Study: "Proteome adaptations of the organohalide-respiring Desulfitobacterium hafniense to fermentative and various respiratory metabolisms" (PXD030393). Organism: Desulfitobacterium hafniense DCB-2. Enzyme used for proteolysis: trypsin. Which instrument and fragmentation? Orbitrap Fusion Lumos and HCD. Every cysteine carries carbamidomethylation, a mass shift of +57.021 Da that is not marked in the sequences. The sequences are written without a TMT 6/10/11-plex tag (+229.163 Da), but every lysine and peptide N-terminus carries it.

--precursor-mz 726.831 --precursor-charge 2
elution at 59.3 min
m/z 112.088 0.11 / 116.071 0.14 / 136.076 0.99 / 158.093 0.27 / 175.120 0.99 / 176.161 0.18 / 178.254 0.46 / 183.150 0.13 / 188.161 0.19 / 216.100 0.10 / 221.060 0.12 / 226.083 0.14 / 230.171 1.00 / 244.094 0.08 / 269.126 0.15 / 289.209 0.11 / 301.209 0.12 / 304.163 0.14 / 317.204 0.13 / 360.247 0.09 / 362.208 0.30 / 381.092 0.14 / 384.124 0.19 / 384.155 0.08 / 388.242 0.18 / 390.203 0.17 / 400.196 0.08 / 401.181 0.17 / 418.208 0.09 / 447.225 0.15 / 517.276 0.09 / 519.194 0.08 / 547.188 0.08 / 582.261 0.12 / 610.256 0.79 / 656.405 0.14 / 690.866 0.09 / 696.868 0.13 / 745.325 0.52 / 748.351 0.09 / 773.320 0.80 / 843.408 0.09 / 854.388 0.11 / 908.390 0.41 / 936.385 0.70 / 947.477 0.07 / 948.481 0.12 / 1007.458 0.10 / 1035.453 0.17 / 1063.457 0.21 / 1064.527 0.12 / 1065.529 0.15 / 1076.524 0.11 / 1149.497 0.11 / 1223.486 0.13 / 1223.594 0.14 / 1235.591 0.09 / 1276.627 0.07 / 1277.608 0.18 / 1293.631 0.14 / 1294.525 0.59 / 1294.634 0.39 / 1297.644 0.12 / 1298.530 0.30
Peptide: CGM[+31.9898]YYVNER
Reliability: 90%
Elemental formula: C58[13C]4H94N15[15N]O20S2; Theoretical neutral mass: 1451.6376 Da; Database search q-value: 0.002; Measured neutral mass: 1451.647 Da; Residues the ladder does not order: none
Identified fragments:
* 112.088 = R-NH3 immonium
* 136.076 = Y immonium
* 158.093 = y1-NH3
* 175.120 = y1
* 216.100 = int. NE-CO
* 221.060 = int. GM[+31.9898]
* 226.083 = int. NE-H2O
* 230.171 = whole tag
* 244.094 = int. NE
* 304.163 = y2
* 362.208 = a1
* 384.124 = int. GM[+31.9898]Y
* 390.203 = b1
* 400.196 = y3-H2O
* 401.181 = y3-NH3
* 418.208 = y3
* 447.225 = b2
* 517.276 = y4
* 547.188 = int. GM[+31.9898]YY
* 582.261 = a3
* 610.256 = b3
* 745.325 = a4
* 773.320 = b4
* 843.408 = y6
* 908.390 = a5
* 936.385 = b5
* 1007.458 = a6
* 1035.453 = b6
* 1063.457 = y8
* 1149.497 = b7